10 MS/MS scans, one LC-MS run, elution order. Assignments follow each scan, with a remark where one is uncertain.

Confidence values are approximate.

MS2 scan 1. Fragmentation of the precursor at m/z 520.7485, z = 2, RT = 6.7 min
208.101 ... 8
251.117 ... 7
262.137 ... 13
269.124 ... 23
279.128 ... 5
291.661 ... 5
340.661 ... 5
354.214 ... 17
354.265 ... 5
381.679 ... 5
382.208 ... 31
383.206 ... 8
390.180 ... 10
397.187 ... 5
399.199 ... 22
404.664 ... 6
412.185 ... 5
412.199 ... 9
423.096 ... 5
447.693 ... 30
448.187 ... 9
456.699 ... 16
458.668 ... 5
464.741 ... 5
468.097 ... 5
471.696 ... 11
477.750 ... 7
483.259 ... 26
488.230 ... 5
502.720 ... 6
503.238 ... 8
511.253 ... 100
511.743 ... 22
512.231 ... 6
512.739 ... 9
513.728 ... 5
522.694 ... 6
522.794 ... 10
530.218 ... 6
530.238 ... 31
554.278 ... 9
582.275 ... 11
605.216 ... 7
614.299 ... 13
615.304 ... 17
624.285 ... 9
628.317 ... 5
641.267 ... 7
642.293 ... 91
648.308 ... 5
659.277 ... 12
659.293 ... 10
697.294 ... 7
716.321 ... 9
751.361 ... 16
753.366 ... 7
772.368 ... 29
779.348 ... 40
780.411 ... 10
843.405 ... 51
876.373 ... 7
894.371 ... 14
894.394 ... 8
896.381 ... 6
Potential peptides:
- QS(-18.01)ALEMHDK: fairly confident
PTMs: dehydration on S2; Calculated monoisotopic mass: 1039.4757 Da; Explained intensity: 66%; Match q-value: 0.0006; Residues the ladder does not order: Q1-S2
Peak assignments: 262.137 y2 +DK, 399.199 y3 +H, 530.238 y4 +M, 659.277 y5 +E, 772.368 y6 +L, 843.405 y7 +A, 269.124 b3 +QS(-18.01)A, 382.208 b4 +L, 511.253 b5 +E, 642.293 b6 +M, 779.348 b7 +H, 390.180 b7^2, 894.371 b8 +D, 447.693 b8^2, 641.267 y5-H2O, 251.117 b3-H2O, 624.285 b6-H2O, 876.373 b8-H2O, 354.214 a4, 483.259 a5, 614.299 a6, 511.743 p-H2O^2, 512.231 p-NH3^2

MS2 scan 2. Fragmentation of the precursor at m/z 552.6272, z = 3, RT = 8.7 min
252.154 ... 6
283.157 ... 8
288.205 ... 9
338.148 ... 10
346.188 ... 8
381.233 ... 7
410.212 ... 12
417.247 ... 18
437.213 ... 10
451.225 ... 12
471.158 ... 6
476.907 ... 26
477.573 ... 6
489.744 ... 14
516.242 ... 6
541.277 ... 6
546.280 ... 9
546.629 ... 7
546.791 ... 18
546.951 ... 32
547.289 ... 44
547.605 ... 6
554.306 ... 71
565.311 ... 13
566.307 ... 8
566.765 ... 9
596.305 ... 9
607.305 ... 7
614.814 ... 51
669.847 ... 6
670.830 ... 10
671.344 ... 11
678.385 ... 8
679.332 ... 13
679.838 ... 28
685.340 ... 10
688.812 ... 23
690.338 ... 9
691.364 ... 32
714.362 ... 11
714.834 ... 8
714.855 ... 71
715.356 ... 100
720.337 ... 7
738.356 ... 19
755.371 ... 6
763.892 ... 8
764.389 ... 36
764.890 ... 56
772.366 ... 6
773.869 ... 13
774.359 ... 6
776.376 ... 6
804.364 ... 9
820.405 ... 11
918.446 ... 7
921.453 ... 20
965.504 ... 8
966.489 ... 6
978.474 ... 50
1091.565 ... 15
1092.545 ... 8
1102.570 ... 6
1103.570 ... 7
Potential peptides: unknown

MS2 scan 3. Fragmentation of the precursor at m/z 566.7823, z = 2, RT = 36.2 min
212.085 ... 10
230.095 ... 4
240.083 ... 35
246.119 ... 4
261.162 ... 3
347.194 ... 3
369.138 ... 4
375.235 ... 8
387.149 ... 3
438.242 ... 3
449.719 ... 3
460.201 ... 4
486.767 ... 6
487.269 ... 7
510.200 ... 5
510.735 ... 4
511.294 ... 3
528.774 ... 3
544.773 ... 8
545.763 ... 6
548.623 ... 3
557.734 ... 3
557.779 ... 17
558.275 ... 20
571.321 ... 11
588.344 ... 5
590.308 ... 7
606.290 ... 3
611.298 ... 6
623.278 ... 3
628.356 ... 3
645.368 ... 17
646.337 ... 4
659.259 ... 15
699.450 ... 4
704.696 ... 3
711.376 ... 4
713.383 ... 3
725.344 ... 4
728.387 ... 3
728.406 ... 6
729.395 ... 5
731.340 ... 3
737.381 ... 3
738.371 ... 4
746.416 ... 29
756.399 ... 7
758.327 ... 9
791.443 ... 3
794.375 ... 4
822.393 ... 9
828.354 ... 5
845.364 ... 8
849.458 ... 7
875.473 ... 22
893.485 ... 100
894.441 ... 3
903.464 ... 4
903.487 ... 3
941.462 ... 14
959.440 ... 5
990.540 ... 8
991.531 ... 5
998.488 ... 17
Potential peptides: no reliable match

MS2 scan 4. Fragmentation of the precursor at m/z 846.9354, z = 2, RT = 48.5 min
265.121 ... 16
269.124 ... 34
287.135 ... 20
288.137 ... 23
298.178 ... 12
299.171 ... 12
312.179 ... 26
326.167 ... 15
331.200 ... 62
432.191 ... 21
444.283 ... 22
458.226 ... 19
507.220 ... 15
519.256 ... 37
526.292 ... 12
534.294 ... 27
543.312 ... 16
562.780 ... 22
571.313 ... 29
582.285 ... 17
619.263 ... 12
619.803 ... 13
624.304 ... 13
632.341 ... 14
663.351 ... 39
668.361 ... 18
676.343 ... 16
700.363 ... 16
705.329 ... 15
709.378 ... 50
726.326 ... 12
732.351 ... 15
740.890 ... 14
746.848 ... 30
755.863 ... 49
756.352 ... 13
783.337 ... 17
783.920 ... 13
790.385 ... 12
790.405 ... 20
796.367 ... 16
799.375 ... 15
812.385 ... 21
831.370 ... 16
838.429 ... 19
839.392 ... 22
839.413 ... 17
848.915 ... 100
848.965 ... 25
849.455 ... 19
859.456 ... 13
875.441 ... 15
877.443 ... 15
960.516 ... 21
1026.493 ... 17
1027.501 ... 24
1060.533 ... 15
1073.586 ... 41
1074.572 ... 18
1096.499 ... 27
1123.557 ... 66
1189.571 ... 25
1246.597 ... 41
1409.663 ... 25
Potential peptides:
- GKIC(+57.02)C(+57.02)ITNIIDQTR isolated at M+1: leaning
Peak assignments: 519.256 y4, 632.341 y5 +I, 859.456 y7 +NI, 960.516 y8 +T, 1073.586 y9 +I, 619.263 b5, 732.351 b6 +I, 1060.533 b9 +TNI

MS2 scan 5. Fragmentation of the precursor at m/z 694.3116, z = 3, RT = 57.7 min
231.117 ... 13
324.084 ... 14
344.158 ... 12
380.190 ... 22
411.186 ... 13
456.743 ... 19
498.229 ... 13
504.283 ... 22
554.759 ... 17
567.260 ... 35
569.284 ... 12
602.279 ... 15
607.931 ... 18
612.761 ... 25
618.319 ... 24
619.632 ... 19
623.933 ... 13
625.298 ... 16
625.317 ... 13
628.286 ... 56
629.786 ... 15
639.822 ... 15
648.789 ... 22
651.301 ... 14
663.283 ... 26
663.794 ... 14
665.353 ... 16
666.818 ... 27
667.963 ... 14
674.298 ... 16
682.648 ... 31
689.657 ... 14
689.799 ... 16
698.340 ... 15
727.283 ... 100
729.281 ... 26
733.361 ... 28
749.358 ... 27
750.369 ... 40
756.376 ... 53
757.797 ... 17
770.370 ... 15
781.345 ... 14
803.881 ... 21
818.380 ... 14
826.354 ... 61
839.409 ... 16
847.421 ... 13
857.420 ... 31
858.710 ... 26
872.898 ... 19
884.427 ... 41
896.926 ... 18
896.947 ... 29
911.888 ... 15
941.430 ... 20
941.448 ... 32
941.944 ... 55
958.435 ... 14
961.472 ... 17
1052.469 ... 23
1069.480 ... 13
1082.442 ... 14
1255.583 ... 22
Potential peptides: no confident match

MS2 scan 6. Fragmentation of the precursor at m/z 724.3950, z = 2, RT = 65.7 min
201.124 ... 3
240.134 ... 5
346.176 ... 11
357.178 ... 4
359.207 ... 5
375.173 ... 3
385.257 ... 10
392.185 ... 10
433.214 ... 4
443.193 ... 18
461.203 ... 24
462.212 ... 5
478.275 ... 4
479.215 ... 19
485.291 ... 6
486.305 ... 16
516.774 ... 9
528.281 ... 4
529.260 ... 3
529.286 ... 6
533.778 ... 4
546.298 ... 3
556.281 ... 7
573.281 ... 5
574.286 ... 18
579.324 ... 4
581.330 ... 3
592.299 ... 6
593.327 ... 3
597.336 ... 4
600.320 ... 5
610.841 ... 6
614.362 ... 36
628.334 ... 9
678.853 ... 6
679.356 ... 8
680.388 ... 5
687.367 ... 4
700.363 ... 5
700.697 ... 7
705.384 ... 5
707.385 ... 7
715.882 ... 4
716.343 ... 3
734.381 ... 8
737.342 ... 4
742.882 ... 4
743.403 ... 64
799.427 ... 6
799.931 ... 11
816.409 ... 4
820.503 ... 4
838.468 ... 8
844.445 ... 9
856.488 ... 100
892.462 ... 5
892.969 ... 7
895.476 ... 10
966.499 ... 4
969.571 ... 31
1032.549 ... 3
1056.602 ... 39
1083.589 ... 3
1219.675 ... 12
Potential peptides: unassigned

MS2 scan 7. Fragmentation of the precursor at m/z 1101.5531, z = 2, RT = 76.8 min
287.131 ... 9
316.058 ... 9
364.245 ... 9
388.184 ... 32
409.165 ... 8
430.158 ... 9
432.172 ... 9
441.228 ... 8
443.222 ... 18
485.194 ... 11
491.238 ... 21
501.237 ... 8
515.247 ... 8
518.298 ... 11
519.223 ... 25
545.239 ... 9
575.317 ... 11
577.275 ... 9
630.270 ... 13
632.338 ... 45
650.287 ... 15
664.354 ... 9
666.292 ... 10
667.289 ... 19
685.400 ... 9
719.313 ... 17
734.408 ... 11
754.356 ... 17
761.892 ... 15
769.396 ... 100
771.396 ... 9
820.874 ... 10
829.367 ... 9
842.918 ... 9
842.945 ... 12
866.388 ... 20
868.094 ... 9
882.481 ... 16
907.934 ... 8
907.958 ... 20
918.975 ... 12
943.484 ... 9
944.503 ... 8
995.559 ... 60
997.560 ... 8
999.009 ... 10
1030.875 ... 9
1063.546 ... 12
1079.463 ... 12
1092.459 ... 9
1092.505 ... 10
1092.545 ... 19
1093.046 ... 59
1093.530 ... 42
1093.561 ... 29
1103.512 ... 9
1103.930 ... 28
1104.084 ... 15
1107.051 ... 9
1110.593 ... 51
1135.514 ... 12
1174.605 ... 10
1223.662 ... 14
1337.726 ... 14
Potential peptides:
- STQAMFAQNIDLLHNLT(+27.99)EK: fairly confident
PTMs: formylation on T17; Calculated monoisotopic mass: 2201.0787 Da; Explained intensity: 50%; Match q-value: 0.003; Residues the ladder does not order: S1-Q3, A7-Q8, L16-K19
Peak assignments: 632.338 y5, 769.396 y6 +H, 882.481 y7 +L, 995.559 y8 +L, 1110.593 y9 +D, 1223.662 y10 +I, 1337.726 y11 +N, 907.958 y15^2, 943.484 y16^2 +A, 388.184 b4, 519.223 b5 +M, 666.292 b6 +F, 1092.505 b10, 842.918 b15^2, 1093.561 y9-NH3, 999.009 y17-NH3^2, 719.313 b7-H2O, 1092.545 p-H2O^2, 1093.046 p-NH3^2

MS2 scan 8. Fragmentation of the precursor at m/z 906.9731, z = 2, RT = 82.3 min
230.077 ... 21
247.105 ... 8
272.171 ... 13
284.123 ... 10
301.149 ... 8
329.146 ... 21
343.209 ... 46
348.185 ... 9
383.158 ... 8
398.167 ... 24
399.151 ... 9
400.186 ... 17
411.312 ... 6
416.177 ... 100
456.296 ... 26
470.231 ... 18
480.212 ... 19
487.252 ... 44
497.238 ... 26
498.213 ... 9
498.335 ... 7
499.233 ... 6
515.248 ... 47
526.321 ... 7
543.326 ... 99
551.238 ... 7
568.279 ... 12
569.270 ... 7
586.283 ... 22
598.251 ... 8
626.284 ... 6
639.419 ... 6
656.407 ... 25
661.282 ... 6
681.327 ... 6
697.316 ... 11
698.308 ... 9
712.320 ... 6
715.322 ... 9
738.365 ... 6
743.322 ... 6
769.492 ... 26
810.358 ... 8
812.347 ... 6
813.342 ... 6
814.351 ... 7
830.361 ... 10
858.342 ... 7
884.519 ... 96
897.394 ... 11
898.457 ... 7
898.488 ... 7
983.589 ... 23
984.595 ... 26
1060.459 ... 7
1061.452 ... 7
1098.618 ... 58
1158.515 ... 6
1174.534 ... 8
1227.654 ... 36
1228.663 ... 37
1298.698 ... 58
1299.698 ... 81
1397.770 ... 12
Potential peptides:
- LIAEVILYSEGFENSK isolated at M+1: tentative
Peak assignments: 348.185 y3 +NSK, 681.327 y6 +GFE, 810.358 y7 +E, 897.394 y8 +S, 1060.459 y9 +Y, 526.321 b5, 639.419 b6 +I, 984.595 b9-H2O

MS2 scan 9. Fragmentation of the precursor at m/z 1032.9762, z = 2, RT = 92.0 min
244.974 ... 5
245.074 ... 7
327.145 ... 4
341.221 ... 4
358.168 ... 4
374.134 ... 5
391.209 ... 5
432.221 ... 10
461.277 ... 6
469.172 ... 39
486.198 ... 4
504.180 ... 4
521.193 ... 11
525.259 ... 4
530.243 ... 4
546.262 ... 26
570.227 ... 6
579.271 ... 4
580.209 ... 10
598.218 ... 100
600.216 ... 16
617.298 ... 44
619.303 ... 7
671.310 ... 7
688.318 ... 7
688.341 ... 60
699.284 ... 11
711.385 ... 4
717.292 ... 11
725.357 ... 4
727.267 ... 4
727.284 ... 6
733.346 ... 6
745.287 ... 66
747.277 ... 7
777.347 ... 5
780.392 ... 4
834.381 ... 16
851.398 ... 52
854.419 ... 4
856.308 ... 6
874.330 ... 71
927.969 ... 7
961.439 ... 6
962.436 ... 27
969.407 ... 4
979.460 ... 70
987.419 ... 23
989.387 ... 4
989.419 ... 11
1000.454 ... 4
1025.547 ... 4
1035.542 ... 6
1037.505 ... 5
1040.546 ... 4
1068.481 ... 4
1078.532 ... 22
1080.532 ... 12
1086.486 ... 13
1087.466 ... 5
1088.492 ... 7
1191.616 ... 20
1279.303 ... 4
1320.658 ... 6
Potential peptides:
- C(+39.99)PLDEFELVQYAANNNGK: leaning
Peak assignments: 432.221 y4, 546.262 y5 +N, 617.298 y6 +A, 688.341 y7 +A, 851.398 y8 +Y, 979.460 y9 +Q, 1078.532 y10 +V, 1191.616 y11 +L, 1320.658 y12 +E, 469.172 b4, 598.218 b5 +E, 745.287 b6 +F, 874.330 b7 +E, 987.419 b8 +L, 1086.486 b9 +V, 671.310 y7-NH3, 834.381 y8-NH3, 962.436 y9-NH3, 725.357 y13-H2O^2, 580.209 b5-H2O, 727.267 b6-H2O, 856.308 b7-H2O, 969.407 b8-H2O, 1068.481 b9-H2O, 570.227 a5, 717.292 a6, 341.221 int LVQ

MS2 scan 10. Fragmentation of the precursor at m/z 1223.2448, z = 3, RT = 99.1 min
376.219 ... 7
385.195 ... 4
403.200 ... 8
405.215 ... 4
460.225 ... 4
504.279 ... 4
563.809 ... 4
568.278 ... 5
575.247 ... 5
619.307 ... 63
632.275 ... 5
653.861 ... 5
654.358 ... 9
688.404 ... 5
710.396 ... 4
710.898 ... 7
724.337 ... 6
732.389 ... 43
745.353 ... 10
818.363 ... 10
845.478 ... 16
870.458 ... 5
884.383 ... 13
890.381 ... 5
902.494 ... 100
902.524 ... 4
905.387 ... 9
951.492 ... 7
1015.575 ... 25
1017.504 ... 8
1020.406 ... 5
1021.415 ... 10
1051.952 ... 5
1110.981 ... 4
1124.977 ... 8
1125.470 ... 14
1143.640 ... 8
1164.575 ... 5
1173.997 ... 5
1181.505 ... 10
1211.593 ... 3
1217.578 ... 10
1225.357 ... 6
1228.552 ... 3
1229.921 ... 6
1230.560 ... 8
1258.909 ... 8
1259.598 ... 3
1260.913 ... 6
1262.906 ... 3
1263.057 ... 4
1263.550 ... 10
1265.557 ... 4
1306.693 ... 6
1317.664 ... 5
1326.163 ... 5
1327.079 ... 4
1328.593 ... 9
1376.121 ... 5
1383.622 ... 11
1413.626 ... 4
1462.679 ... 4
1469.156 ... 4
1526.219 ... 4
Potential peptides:
- GM(+15.99)TVGDGLC(+57.02)DPIN(+0.98)QYQYGDFLYQIGLIDQTQK: doubtful
- GM(+15.99)TVGDGLC(+57.02)DPINQYQYGDFLYQIGLIDQTQK isolated at M+1: doubtful
- GM(+15.99)TVGDGLC(+57.02)DPINQYQ(+0.98)YGDFLYQIGLIDQTQK: doubtful
- GMTVGDGLC(+57.02)DP(+15.99)INQYQYGDFLYQIGLIDQTQK isolated at M+1: doubtful
Peak assignments (best match): 376.219 y3 +TQK, 504.279 y4 +Q, 619.307 y5 +D, 732.389 y6 +I, 845.478 y7 +L, 902.494 y8 +G, 1015.575 y9 +I, 1143.640 y10 +Q, 1306.693 y11 +Y, 653.861 y11^2, 710.396 y12^2 +L, 951.492 y16^2, 563.809 y10-NH3^2, 1217.578 p-NH3^3, 405.215 int LYQ, 745.353 int PIN(+0.98)QYQ

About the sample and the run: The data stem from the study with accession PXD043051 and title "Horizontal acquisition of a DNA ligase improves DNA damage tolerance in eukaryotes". In terms of species, the sample is from Adineta vaga. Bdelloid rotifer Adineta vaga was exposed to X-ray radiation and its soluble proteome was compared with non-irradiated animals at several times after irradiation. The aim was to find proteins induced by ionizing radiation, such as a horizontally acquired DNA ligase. Recorded for this sample: material: whole animal soluble protein extract. The proteins had been digested by trypsin. The instrument was timsTOF Pro.